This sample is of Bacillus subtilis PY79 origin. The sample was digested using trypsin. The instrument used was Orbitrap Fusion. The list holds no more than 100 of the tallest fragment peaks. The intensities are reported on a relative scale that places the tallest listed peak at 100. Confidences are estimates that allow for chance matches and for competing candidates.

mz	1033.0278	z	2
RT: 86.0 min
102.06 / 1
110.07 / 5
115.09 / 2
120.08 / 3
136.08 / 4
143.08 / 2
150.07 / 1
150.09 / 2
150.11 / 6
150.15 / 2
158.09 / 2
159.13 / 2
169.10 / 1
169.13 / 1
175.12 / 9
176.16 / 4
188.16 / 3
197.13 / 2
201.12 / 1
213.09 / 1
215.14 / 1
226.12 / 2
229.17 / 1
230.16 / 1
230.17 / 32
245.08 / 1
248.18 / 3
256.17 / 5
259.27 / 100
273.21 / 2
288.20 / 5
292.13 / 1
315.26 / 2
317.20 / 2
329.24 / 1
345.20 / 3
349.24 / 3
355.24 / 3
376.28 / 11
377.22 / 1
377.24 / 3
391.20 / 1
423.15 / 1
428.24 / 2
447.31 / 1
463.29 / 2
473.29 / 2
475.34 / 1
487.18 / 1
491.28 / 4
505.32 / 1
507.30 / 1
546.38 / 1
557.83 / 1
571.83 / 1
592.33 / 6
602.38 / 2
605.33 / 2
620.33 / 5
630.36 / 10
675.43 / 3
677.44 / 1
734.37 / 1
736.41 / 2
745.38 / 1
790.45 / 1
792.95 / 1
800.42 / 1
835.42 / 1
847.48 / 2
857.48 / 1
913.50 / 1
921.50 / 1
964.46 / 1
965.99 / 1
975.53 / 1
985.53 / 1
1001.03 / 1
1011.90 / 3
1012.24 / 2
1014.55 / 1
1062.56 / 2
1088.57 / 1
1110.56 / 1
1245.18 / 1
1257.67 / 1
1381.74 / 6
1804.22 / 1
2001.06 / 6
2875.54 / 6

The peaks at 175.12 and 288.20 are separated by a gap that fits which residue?
Spacing 113.08 -> leucine or isoleucine (L/I), residue mass 113.08.

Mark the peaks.
175.12 → y1 +R
288.20 → y2 +I
630.36 → y6
745.38 → y7 +D
1088.57 → y10 +TIE
377.24 → b1 +(tmt)-F
491.28 → b2 +N
620.33 → b3 +E
158.09 → y1-NH3
1381.74 → y13-CH4SO
800.42 → b5-CH4SO
913.50 → b6-CH4SO
1014.55 → b7-CH4SO
349.24 → a1
463.29 → a2
592.33 → a3
1001.03 → parent-CH4SO^2
102.06 → imm(E)
120.08 → imm(F)
230.17 → whole tag

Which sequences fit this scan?
(tmt)-FNEPM(ox)LTIEDAAAEIR (prob. 99%)

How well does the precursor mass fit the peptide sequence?
We calculate m/z 1033.0273, so the error is +0.5 ppm.